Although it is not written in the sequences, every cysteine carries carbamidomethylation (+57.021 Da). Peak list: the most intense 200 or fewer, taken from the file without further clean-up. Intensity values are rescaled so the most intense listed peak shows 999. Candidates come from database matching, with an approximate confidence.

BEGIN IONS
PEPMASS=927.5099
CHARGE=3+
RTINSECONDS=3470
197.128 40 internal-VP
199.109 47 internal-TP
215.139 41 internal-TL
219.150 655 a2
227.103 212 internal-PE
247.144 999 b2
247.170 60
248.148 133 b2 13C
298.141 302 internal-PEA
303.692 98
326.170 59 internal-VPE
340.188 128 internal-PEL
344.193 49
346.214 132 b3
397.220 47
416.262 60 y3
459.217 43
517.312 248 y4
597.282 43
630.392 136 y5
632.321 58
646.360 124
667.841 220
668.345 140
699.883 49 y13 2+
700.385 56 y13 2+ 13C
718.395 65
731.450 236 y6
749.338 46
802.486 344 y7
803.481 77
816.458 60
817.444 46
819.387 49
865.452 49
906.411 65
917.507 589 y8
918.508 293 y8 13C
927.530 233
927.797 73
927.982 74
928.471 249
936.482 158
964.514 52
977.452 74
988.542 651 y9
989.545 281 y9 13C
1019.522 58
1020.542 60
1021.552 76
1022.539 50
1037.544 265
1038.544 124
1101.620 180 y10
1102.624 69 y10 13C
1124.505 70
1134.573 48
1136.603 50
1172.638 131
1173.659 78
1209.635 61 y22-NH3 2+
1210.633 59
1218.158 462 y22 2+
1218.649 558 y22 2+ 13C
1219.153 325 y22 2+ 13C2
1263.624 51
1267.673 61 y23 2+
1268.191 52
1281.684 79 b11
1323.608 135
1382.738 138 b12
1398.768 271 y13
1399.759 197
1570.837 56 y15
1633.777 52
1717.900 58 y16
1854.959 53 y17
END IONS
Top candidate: FVVPELLQHFATPEALADATLTQLR (confidence 99%)
Chemical formula: C128H202N32O37
Error: +6.1 ppm
Matched intensity: 68%
Bonds covered: 15 of 24
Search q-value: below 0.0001
Precursor neutral mass: 2779.508 Da

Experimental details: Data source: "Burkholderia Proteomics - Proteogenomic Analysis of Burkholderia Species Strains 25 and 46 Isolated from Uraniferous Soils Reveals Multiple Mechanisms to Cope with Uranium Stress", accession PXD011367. In terms of species, the sample is from Burkholderia sp. H5.7(2011). Conditions of this sample: strain: SRS-46; genome: SAMN08567954; material: cells; treatment: untreated (no uranium); dose: 0 µM uranium; time: 1 day; medium: 4 M medium with 0.04% yeast extract. Protease: trypsin. Instrument = Q Exactive.